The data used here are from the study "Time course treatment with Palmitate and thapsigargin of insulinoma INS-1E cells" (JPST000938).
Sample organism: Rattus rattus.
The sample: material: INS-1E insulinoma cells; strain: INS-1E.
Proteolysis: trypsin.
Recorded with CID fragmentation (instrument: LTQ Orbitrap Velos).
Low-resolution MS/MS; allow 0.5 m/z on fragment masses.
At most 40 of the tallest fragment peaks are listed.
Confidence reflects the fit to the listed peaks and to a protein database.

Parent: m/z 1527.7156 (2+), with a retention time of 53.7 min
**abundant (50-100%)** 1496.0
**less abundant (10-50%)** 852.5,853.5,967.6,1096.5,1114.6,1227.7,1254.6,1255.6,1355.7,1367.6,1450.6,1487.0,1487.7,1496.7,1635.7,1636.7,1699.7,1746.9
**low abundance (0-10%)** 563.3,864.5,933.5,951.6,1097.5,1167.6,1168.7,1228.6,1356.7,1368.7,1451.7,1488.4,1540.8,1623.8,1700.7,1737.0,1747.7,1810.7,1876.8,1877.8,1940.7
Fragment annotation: 563.3 is y4+; 852.5 is y6+ +C(cam)E; 967.6 is y7+ +D; 1167.6 is y9+ +AE; 1254.6 is y10+ +S; 1367.6 is y11+ +I; 1699.7 is y14+ +GQM(ox); 864.5 is b4+; 951.6 is b5+ +S; 1114.6 is b6+ +Y; 1227.7 is b7+ +L; 1355.7 is b8+ +Q; 1540.8 is b10+ +GQ; 1496.7 is y12-H2O+; 1810.7 is y15-NH3+; 933.5 is b5-H2O+; 1096.5 is y8+ or b6-H2O+; 853.5 is y6+ M+1; 1168.7 is y9+ M+1; 1228.6 is b7+ M+1; 1255.6 is y10+ M+1; 1356.7 is b8+ M+1; 1368.7 is y11+ M+1; 1700.7 is y14+ M+1
Best hit: (itraq8)-VNW(diox)QSYLQGQM(ox)ISAEDC(cam)EFIQR
Est. probability: 0.85
Not ruled out: none
PTMs: an iTRAQ 8-plex tag on the N-terminus, dioxidation on W3, oxidation on M11 and carbamidomethylation on C17 | Elemental formula: C124[13C]7H200N35[15N]O44S2 | Error: +0.0 ppm | Matched intensity: 53% | Observed mass: 3053.417 Da | Stretches of unproven order: V1-Q4, G9-Q10, A14-E15, C17-E18, F19-R22